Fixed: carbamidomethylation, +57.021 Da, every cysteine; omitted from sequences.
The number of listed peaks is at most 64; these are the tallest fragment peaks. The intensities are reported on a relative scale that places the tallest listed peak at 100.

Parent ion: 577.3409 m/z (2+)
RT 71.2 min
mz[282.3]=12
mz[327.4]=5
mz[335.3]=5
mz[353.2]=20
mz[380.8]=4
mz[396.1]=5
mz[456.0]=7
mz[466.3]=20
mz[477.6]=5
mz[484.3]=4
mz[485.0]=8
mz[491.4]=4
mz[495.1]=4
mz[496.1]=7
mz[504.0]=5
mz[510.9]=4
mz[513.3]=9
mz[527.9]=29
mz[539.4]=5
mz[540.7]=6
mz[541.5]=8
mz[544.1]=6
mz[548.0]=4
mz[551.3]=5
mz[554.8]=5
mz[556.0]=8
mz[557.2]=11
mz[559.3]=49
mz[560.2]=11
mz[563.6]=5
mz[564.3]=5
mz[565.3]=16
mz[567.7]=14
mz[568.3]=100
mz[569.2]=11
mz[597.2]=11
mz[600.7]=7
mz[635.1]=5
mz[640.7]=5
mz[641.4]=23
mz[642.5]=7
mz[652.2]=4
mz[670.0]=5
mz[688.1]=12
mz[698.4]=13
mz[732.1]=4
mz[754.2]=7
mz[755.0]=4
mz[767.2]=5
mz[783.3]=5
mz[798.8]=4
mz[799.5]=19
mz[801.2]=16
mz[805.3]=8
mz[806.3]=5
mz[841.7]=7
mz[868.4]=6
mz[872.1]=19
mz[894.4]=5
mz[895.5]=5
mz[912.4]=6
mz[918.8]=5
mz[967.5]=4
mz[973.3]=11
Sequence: GAILTTMLATR(+6.02)
Match confidence: near certain
Mods: a heavy SILAC label on R11; Molecular formula: C43[13C]6H90N14O15S; Calculated monoisotopic mass: 1152.6632 Da; Precursor mass error: +3.5 ppm; Explained intensity: 45%; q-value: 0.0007; Order not shown by the fragments: G1-A2
Fragment annotation: y_2 +TR(+6.02) (282.3), y_3 +A (353.2), y_4 +L (466.3), y_5 +M (597.2), y_6 +T (698.4), y_7 +T (799.5), y_8 +L (912.4), y_9++ +I (513.3), b_5 (456.0), b_6 +T (557.2), b_7 +M (688.1), b_8 +L (801.2), b_9 +A (872.1), b_10 +T (973.3), y_8-H2O (894.4), b_8-H2O (783.3), prec-H2O++ (568.3)

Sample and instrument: The sample was sourced from Mus musculus. Sample conditions: strain: TtT/GF; material: cultured cells; silac mix: vehicle (light) and SB431542 TGFβ receptor I inhibitor (heavy); fraction: fraction 23. The enzyme used for digestion was trypsin. Which instrument? LTQ Orbitrap. MS2 resolution: low (0.5 m/z tolerance).